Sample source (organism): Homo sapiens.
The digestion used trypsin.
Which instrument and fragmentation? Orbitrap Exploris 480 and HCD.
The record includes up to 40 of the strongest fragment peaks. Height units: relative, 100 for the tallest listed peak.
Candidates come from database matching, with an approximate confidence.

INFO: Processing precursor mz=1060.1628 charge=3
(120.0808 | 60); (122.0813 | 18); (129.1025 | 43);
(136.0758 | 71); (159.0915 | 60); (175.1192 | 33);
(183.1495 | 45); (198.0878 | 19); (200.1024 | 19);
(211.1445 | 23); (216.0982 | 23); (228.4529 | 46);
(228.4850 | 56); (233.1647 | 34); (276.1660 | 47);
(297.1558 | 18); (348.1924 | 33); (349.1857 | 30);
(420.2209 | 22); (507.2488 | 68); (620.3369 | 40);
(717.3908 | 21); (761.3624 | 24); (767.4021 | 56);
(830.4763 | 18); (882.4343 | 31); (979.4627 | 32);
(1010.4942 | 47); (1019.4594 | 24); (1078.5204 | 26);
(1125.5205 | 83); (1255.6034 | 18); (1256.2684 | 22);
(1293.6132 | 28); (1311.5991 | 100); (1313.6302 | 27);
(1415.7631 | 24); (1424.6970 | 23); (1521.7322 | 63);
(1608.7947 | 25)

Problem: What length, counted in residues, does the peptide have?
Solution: Number of residues: 27.

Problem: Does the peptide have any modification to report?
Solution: Negative.

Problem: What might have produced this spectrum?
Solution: FLSMLEEEVYSQNSPIWDQDFLSASSR
Est. probability: 99%

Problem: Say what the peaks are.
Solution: 175.1192 -> y1; 349.1857 -> y3; 420.2209 -> y4; 507.2488 -> y5; 620.3369 -> y6; 767.4021 -> y7; 882.4343 -> y8; 1010.4942 -> y9; 1125.5205 -> y10; 1311.5991 -> y11; 1424.6970 -> y12; 1521.7322 -> y13; 761.3624 -> y13²⁺; 1608.7947 -> y14; 348.1924 -> b3; 979.4627 -> b8; 1078.5204 -> b9; 233.1647 -> a2; 183.1495 -> int PI-CO; 198.0878 -> int SQ-H2O; 211.1445 -> int PI; 216.0982 -> int SQ; 120.0808 -> immonium F; 136.0758 -> immonium Y; 159.0915 -> immonium W

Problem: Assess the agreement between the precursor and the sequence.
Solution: The calculated m/z comes out at 1060.1606, for an error of +2.0 ppm.